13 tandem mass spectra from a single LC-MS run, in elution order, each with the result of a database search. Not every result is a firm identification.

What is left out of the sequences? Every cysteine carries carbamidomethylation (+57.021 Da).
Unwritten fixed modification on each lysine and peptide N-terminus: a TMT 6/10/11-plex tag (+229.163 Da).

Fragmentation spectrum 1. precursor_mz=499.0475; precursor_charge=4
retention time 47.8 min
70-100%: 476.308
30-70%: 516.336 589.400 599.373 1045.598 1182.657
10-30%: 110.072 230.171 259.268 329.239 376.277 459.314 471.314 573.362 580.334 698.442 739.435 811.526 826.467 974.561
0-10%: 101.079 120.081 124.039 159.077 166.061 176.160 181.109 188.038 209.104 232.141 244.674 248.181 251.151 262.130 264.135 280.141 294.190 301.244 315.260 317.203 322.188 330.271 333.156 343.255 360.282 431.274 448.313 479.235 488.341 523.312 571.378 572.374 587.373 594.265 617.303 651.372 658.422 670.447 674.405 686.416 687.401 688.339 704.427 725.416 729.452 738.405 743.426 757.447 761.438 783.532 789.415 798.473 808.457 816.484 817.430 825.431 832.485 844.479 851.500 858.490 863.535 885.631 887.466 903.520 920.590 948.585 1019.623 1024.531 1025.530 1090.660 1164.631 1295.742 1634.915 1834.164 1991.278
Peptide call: IQQVIHAAAQN(+0.98)GRK
Confidence: secure, 99%
Calculated monoisotopic mass: 1992.1634 Da; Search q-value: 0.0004; Neutral mass: 1992.161 Da
Ion assignments: y1 = 376.277, y3 = 589.400, y4 = 704.427, y5 = 832.485, y6 = 903.520, y7 = 974.561, y8 = 1045.598, y9 = 1182.657, y10 = 1295.742, b1 = 343.255, b2 = 471.314, b3 = 599.373, b4 = 698.442, b5 = 811.526, b6 = 948.585, b7 = 1019.623, b8 = 1090.660, y3-NH3 = 572.374, y4-H2O = 686.416, y4-NH3 = 687.401, a1 = 315.260, a3 = 571.378, a4 = 670.447, a5 = 783.532, a6 = 920.590, int HA-CO = 181.109, int HA = 209.104, int IH = 251.151, int HAA = 280.141, int IHA = 322.188, immonium H = 110.072, whole tag = 230.171

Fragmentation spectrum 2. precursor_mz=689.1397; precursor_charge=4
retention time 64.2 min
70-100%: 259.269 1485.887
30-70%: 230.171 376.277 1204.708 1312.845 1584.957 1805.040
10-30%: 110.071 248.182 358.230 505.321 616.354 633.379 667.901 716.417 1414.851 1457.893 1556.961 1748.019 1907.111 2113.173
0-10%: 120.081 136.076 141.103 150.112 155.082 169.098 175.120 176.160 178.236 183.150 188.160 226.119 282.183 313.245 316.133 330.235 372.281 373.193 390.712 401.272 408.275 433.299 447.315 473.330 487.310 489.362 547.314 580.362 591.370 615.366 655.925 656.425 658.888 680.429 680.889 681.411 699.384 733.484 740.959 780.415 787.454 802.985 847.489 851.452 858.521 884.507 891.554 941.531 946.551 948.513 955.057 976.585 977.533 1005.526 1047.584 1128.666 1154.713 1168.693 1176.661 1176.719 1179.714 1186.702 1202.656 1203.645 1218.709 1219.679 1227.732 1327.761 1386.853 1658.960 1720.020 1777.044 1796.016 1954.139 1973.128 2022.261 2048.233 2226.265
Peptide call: QPGSTFKPLAVYGPAM(+15.99)QEK picked at isotope +1
Confidence: secure, 99%
Calculated monoisotopic mass: 2751.5238 Da; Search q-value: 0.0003; Neutral mass: 2752.530 Da (M+1 peak)
Ion assignments: y1 = 376.277, y2 = 505.321, y3 = 633.379, y4 = 780.415, y4^2 = 390.712, y5 = 851.452, y6 = 948.513, y7 = 1005.526, b1 = 358.230, b7 = 1204.708, b9 = 1414.851, b10 = 1485.887, b11 = 1584.957, b12 = 1748.019, b13 = 1805.040, b15 = 1973.128, y2-H2O = 487.310, y3-H2O = 615.366, y3-NH3 = 616.354, y4-CH4SO = 716.417, y5-CH4SO = 787.454, y6-CH4SO = 884.507, y7-CH4SO = 941.531, b7-H2O = 1186.702, a1 = 330.235, a7 = 1176.719, a9 = 1386.853, a10 = 1457.893, a11 = 1556.961, a12 = 1720.020, a13 = 1777.044, int PA-CO = 141.103, int PG = 155.082, int PA = 169.098, int GPA = 226.119, int PLA = 282.183, int PAM(+15.99) = 316.133, int PGSTFK = 847.489, immonium F = 120.081, immonium Y = 136.076, whole tag = 230.171

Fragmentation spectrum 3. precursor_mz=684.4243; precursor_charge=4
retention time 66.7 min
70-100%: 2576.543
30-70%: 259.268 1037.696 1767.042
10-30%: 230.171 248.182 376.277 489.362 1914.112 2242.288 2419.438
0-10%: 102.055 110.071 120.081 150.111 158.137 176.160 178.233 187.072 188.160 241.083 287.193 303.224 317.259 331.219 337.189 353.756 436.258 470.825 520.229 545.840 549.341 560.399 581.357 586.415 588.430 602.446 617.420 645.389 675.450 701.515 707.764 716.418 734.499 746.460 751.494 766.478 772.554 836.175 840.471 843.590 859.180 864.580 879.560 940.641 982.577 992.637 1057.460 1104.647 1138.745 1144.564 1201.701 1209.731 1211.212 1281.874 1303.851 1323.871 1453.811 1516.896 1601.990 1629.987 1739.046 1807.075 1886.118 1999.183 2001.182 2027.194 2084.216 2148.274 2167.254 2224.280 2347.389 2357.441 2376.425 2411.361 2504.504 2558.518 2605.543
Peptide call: FKPSGEVVEGPAIKPLK with a sodium ion in place of a proton (+21.982 Da); the site is not settled
Confidence: uncertain, 40%
Neutral mass: 2733.668 Da
Ion assignments: y1 = 376.277, y2 = 489.362, y3 = 586.415, y8 = 1281.874, y10^2 = 766.478, y15 = 2001.182, b2 = 734.499, b6 = 1104.647, b9 = 1453.811, y14-H2O = 1886.118, immonium E = 102.055, immonium F = 120.081, whole tag = 230.171

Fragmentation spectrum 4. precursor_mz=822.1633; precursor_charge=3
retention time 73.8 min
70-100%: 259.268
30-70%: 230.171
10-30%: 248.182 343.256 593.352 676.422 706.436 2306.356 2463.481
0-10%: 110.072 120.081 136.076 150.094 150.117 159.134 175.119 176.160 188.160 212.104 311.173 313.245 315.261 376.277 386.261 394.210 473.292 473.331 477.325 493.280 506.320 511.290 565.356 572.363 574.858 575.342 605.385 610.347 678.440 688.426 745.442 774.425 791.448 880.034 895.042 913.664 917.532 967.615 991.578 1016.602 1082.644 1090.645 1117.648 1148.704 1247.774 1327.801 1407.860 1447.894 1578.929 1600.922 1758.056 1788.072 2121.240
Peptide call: LYSLPNVTVVKN(+0.98)AQTK picked at isotope +1
Confidence: probable, 90%
Calculated monoisotopic mass: 2462.4717 Da; Neutral mass: 2463.468 Da (M+1 peak)
Ion assignments: y1 = 376.277, y2 = 477.325, y3 = 605.385, y4 = 676.422, y5 = 791.448, y6 = 1148.704, y6^2 = 574.858, y7 = 1247.774, y9 = 1447.894, y12 = 1758.056, y15 = 2121.240, b1 = 343.256, b2 = 506.320, b3 = 593.352, b4 = 706.436, b6 = 917.532, b7 = 1016.602, b8 = 1117.648, b12 = 1788.072, y5-NH3 = 774.425, b3-H2O = 575.342, b4-H2O = 688.426, a1 = 315.261, a3 = 565.356, a4 = 678.440, p = 2463.481, int PNV = 311.173, int PNVTV = 511.290, int VKN(+0.98) = 572.363, immonium Y = 136.076, whole tag = 230.171

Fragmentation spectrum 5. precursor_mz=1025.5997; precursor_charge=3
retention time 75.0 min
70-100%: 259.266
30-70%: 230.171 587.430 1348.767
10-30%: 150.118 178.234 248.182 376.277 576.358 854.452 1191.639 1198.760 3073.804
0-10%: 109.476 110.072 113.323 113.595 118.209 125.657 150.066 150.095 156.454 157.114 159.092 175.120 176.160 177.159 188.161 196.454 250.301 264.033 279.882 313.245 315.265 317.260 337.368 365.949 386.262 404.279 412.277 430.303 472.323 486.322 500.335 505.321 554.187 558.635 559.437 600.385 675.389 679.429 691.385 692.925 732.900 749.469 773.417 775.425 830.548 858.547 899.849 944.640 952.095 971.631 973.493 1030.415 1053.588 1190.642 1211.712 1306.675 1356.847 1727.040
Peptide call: KPSSILGGWIIN(+0.98)HKYDAEK picked at isotope +1
Confidence: favoured, 80%
Lower-ranked matches: KPSSILGGWIINHKYDAEK picked at isotope +2 [outside chance, 5%]
Either deamidation, or the instrument picked a heavier isotope.
Neutral mass: 3073.777 Da (M+1 peak)
Ion assignments for the first candidate: y1 = 376.277, y2 = 505.321, y3 = 576.358, y4 = 691.385, y5 = 854.452, y6 = 1211.712, y7 = 1348.767, b1 = 587.430, b3^2 = 386.262, b4 = 858.547, b5 = 971.631, b5^2 = 486.322, b8 = 1198.760, b9^2 = 692.925, b10^2 = 749.469, a1 = 559.437, a4 = 830.548, p = 3073.804, int N(+0.98)HKY = 773.417, immonium H = 110.072, immonium W = 159.092, whole tag = 230.171

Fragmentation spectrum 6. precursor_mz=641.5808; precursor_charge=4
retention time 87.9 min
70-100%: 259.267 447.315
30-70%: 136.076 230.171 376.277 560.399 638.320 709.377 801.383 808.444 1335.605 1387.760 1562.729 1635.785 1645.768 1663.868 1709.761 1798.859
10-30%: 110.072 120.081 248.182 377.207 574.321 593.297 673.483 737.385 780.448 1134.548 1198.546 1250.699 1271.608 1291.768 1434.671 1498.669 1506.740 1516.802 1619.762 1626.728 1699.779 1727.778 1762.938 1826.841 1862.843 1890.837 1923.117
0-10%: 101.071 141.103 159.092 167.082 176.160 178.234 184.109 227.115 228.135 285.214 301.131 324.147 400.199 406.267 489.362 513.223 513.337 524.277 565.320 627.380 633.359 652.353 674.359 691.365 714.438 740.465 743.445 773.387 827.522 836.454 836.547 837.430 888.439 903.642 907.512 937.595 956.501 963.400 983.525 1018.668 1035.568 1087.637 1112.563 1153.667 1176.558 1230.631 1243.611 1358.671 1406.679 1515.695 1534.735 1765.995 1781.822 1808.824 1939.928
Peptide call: M(+15.99)FNYVFEHYQTYLIAK + a sodium ion in place of a proton (+21.982 Da) (site open)
Confidence: probable, 90%
Neutral mass: 2562.294 Da
Ion assignments: y1 = 376.277, y2 = 447.315, y3 = 560.399, y4 = 673.483, y5 = 836.547, y6 = 937.595, y10 = 1516.802, y11 = 1663.868, y12 = 1762.938, b1 = 377.207, b2 = 524.277, b3 = 638.320, b4 = 801.383, b7 = 1198.546, b8 = 1335.605, b9 = 1498.669, b10 = 1626.728, b11 = 1727.778, b12 = 1890.837, b3-CH4SO = 574.321, b4-CH4SO = 737.385, b5-CH4SO = 836.454, b6-CH4SO = 983.525, b7-CH4SO = 1134.548, b8-CH4SO = 1271.608, b9-CH4SO = 1434.671, b10-CH4SO = 1562.729, b11-H2O = 1709.761, b12-CH4SO = 1826.841, b13-CH4SO = 1939.928, a4 = 773.387, a11 = 1699.779, a12 = 1862.843, int HY = 301.131, immonium Q = 101.071, immonium H = 110.072, immonium F = 120.081, immonium Y = 136.076, whole tag = 230.171

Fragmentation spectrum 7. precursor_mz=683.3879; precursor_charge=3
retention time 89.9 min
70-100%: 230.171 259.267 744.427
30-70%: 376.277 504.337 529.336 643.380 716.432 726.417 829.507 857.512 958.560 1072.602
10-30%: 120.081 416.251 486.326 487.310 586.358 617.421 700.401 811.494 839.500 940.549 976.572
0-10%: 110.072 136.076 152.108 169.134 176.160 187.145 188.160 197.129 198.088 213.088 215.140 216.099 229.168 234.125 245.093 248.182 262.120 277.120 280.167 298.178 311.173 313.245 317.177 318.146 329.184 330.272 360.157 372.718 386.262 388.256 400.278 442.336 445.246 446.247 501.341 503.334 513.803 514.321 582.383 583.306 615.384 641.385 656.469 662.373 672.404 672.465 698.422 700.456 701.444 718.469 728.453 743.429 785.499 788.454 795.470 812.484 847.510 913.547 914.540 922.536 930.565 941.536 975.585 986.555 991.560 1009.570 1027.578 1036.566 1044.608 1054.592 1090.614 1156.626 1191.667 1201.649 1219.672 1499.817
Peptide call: WLGGTLTNFE(-18.01)TIQK
Confidence: probable, 85%
Lower-ranked matches: WLGGTLTNFET(-18.01)IQK [outside chance, 5%]
The site of the modification is ambiguous.
Calculated monoisotopic mass: 2047.1508 Da; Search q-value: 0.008; Neutral mass: 2047.142 Da
Ion assignments for the first candidate: y1 = 376.277, y2 = 504.337, y3 = 617.421, y4 = 718.469, y5 = 829.507, y6 = 976.572, y7 = 1090.614, y8 = 1191.667, b1 = 416.251, b2 = 529.336, b3 = 586.358, b4 = 643.380, b5 = 744.427, b6 = 857.512, b7 = 958.560, b8 = 1072.602, b9 = 1219.672, y2-H2O = 486.326, y2-NH3 = 487.310, y4-H2O = 700.456, y4-NH3 = 701.444, y5-H2O = 811.494, b5-H2O = 726.417, b6-H2O = 839.500, b7-H2O = 940.549, b8-H2O = 1054.592, a1 = 388.256, a2 = 501.341, a4 = 615.384, a5 = 716.432, a7 = 930.565, a8 = 1044.608, int TL-CO = 187.145, int TL-H2O = 197.129, int TN-H2O = 198.088, int E(-18.01)T = 213.088, int TL = 215.140, int TN = 216.099, int NF-CO = 234.125, int NF = 262.120, int LTN-H2O = 311.173, int LTN = 329.184, int FE(-18.01)T = 360.157, immonium F = 120.081, whole tag = 230.171

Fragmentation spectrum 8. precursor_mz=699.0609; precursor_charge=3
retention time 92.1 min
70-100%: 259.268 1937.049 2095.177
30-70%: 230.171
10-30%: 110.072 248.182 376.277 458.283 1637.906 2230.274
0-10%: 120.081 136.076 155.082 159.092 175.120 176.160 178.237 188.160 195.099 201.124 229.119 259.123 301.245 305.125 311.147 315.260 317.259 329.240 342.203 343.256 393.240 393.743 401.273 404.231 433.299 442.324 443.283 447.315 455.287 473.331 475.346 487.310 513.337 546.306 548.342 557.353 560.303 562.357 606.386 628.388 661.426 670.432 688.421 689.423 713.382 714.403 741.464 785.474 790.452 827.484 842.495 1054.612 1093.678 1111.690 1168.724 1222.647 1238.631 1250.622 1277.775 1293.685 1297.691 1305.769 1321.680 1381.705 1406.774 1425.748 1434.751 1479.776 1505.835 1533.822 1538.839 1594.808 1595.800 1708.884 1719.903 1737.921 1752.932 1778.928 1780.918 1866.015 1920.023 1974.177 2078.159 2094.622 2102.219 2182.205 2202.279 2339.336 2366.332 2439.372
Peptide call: unassigned
Neutral mass: 2094.161 Da

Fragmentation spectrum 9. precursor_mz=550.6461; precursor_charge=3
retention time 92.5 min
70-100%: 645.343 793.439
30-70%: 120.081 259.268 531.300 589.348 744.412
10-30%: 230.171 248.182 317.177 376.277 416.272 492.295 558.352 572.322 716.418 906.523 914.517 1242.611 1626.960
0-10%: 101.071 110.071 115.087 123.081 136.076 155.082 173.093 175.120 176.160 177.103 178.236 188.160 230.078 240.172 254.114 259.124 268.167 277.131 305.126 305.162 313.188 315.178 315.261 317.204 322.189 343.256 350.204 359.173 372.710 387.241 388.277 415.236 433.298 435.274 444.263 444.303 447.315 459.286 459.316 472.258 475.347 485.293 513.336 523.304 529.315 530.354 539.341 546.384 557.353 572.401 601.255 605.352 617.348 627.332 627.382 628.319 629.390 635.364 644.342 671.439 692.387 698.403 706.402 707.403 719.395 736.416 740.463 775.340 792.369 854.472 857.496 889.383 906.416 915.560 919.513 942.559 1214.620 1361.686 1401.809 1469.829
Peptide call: SVN(+0.98)NVLGFPGIFR
Confidence: secure, 98%
Calculated monoisotopic mass: 1648.9140 Da; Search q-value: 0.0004; Neutral mass: 1648.916 Da
Ion assignments: y1 = 175.120, y2 = 322.189, y3 = 435.274, y4 = 492.295, y5 = 589.348, y6 = 736.416, y7 = 793.439, y8 = 906.523, b1 = 317.204, b2 = 416.272, b3 = 531.300, b4 = 645.343, b5 = 744.412, b6 = 857.496, b7 = 914.517, y2-NH3 = 305.162, y5-NH3 = 572.322, y6-NH3 = 719.395, b4-H2O = 627.332, b4-NH3 = 628.319, a2 = 388.277, a4 = 617.348, a5 = 716.418, int PG = 155.082, int N(+0.98)N = 230.078, int PGI = 268.167, int GFPG = 359.173, int LGFP = 415.236, immonium F = 120.081, whole tag = 230.171

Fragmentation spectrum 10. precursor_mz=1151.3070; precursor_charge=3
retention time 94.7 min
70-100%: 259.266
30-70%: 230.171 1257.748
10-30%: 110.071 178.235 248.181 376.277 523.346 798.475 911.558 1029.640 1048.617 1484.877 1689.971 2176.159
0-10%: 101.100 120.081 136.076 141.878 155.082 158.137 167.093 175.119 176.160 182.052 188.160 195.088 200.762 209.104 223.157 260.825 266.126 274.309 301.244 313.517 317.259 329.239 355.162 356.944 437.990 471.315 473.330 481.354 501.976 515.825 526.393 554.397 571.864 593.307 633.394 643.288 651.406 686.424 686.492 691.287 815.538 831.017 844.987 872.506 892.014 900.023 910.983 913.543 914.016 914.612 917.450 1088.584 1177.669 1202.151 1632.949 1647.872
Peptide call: VKEVDLDLNFGHAYDVQHIFQFK picked at isotope +2
Confidence: favoured, 70%
Lower-ranked matches: VKEVDLDLN(+0.98)FGHAYDVQHIFQFK picked at isotope +1 [outside chance, 15%]; VKEVDLDLNFGHAYDVQ(+0.98)HIFQFK picked at isotope +1 [outside chance, 15%]
Either deamidation, or the instrument picked a heavier isotope.
Neutral mass: 3450.899 Da (M+2 peak)
Ion assignments for the first candidate: y1 = 376.277, y2 = 523.346, y3 = 651.406, y4 = 798.475, y5 = 911.558, y6 = 1048.617, b1 = 329.239, b2 = 686.492, b3 = 815.538, b4 = 914.612, b5 = 1029.640, b6^2 = 571.864, b7 = 1257.748, b9 = 1484.877, b11^2 = 844.987, y3-H2O = 633.394, a1 = 301.244, int GH-CO = 167.093, int GH = 195.088, int HA = 209.104, int QH = 266.126, immonium H = 110.071, immonium F = 120.081, immonium Y = 136.076, whole tag = 230.171

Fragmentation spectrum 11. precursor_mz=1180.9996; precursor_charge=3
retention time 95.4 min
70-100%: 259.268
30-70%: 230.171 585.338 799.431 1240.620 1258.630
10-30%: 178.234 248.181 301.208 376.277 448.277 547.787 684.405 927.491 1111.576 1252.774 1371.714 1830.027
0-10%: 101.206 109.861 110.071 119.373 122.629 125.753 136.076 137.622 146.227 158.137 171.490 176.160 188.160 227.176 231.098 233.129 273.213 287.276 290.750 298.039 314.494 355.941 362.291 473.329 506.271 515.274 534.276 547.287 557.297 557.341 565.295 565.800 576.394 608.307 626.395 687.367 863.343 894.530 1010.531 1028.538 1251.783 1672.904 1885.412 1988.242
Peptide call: AFHVDQTTELLILPYTTDKGNFSIK picked at isotope +2
Confidence: secure, 99%
Calculated monoisotopic mass: 3537.9692 Da; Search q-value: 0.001; Neutral mass: 3539.977 Da (M+2 peak)
Ion assignments: y1 = 376.277, y3 = 576.394, y6 = 894.530, y7 = 1251.783, y7^2 = 626.395, b1 = 301.208, b2 = 448.277, b3 = 585.338, b4 = 684.405, b5 = 799.431, b6 = 927.491, b7 = 1028.538, b8^2 = 565.295, b9 = 1258.630, b10 = 1371.714, b7-H2O = 1010.531, b8-H2O = 1111.576, b9-H2O = 1240.620, a1 = 273.213, a3 = 557.341, int LL = 227.176, int TE = 231.098, immonium H = 110.071, immonium Y = 136.076, whole tag = 230.171, b8^2 M+1 = 565.800

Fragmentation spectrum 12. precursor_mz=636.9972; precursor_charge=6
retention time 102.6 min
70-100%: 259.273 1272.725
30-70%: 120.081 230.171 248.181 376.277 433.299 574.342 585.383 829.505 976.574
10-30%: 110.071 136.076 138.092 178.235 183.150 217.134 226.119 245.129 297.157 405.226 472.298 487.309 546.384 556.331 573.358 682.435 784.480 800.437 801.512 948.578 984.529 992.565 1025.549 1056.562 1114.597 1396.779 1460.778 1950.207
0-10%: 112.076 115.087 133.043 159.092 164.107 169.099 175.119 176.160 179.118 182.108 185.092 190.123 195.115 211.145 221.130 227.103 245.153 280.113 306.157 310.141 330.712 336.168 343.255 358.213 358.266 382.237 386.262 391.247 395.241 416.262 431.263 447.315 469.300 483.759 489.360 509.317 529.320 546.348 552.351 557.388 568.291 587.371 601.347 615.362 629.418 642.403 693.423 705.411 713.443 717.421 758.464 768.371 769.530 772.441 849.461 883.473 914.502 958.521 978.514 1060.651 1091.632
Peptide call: GVTSPETTFSTCFGSPFLPLPAHVYAEM(+15.99)LGK picked at isotope +1
Confidence: probable, 90%
Calculated monoisotopic mass: 3814.9356 Da; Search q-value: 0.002; Neutral mass: 3815.940 Da (M+1 peak)
Ion assignments: y1 = 376.277, y2 = 433.299, y3 = 546.384, y4 = 693.423, y7 = 1056.562, y11 = 1460.778, b2 = 386.262, b3 = 487.309, b4 = 574.342, b6 = 800.437, y4-CH4SO = 629.418, y5-CH4SO = 758.464, y6-CH4SO = 829.505, y7-CH4SO = 992.565, y8-CH4SO = 1091.632, y11-CH4SO = 1396.779, b3-H2O = 469.300, b4-H2O = 556.331, b7-H2O = 883.473, b8-H2O = 984.529, a2 = 358.266, a4 = 546.348, a6 = 772.441, int PAH = 306.157, int PFL = 358.213, int PAHV = 405.226, int PAHVY = 568.291, int PLPAHV = 615.362, immonium H = 110.071, immonium F = 120.081, immonium C(cam) = 133.043, immonium Y = 136.076, whole tag = 230.171

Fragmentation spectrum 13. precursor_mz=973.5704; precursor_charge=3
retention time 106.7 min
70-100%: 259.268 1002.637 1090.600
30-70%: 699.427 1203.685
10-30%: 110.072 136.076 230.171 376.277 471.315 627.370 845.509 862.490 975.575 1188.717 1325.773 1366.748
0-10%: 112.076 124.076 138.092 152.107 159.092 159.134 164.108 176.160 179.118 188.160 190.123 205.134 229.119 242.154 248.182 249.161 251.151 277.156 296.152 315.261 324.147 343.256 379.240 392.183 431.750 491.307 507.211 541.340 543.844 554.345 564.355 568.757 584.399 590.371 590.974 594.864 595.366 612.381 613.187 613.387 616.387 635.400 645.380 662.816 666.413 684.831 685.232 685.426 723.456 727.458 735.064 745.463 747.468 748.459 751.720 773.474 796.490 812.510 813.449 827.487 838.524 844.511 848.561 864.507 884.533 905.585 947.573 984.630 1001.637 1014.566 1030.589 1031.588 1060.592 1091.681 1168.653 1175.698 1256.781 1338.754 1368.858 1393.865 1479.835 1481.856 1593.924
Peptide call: LQLDYLDLYLIHWPGKDK picked at isotope +1
Confidence: secure, 99%
Calculated monoisotopic mass: 2916.6722 Da; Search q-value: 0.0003; Neutral mass: 2917.689 Da (M+1 peak)
Ion assignments: y1 = 376.277, y2 = 491.307, y3 = 848.561, y4 = 905.585, y5 = 1002.637, y6 = 1188.717, y6^2 = 594.864, y7 = 1325.773, b1 = 343.256, b2 = 471.315, b3 = 584.399, b4 = 699.427, b5 = 862.490, b6 = 975.575, b7 = 1090.600, b8 = 1203.685, b9 = 1366.748, b10 = 1479.835, y5-H2O = 984.630, a1 = 315.261, a6 = 947.573, a8 = 1175.698, a9 = 1338.754, int LD = 229.119, int YL-CO = 249.161, int IH = 251.151, int YL = 277.156, int HW-CO = 296.152, int HW = 324.147, int LDY = 392.183, int DYLD = 507.211, int PGKD = 627.370, immonium H = 110.072, immonium Y = 136.076, immonium W = 159.092, whole tag = 230.171, y6^2 M+1 = 595.366

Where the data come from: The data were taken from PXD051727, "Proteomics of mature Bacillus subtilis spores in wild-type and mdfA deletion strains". Organism: Bacillus subtilis PY79. Sample conditions: strain: PY79; material: mature spores; extract: high pH reversed-phase peptide fraction; fraction: 7. The protease here was trypsin. The instrument in this experiment was Orbitrap Fusion.